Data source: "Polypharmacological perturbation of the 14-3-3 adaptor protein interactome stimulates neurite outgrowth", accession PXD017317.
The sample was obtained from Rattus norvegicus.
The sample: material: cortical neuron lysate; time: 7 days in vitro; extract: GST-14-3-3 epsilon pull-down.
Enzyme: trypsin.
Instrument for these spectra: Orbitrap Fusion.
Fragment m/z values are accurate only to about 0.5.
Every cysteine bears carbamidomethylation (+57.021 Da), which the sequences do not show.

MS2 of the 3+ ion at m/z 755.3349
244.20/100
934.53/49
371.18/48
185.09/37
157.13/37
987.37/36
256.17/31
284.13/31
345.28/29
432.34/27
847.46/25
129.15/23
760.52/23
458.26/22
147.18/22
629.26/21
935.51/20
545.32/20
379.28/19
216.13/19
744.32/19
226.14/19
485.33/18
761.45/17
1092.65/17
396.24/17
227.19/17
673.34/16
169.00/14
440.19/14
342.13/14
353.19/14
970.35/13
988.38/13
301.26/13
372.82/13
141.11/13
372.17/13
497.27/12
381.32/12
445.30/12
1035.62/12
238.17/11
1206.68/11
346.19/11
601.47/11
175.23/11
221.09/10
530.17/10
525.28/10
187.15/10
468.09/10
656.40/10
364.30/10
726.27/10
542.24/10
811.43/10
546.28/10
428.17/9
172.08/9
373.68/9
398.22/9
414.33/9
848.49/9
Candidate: SPADSGNDQDANGTSSSQLSTPK - near certain
Elemental formula: C88H142N28O42 | Calculated monoisotopic mass: 2262.9836 Da | Mass error: -0.3 ppm | Intensity explained: 66% | Bonds covered: 19 of 22 | Source protein: Neuronal migration protein doublecortin (Dcx, Q9ESI7) | Order taken from the database: S1-P2, G6-N7, Q9-D10
Peak assignments: {"129.15": "y1-H2O", "147.18": "y1", "157.13": "a2", "185.09": "b2", "238.17": "b3-H2O", "244.20": "y2", "256.17": "b3", "345.28": "y3", "353.19": "b4-H2O", "371.18": "b4", "372.17": "b4 isotope", "432.34": "y4", "440.19": "b5-H2O", "458.26": "b5", "497.27": "b6-H2O", "545.32": "y5", "546.28": "y5 isotope", "629.26": "b7", "656.40": "y6-NH3", "673.34": "y6", "726.27": "b8-H2O", "744.32": "b8", "760.52": "y7", "847.46": "y8", "848.49": "y8 isotope", "934.53": "y9", "935.51": "y9 isotope", "970.35": "b10-NH3", "987.37": "b10", "988.38": "b10 isotope", "1035.62": "y10", "1092.65": "y11", "1206.68": "y12"}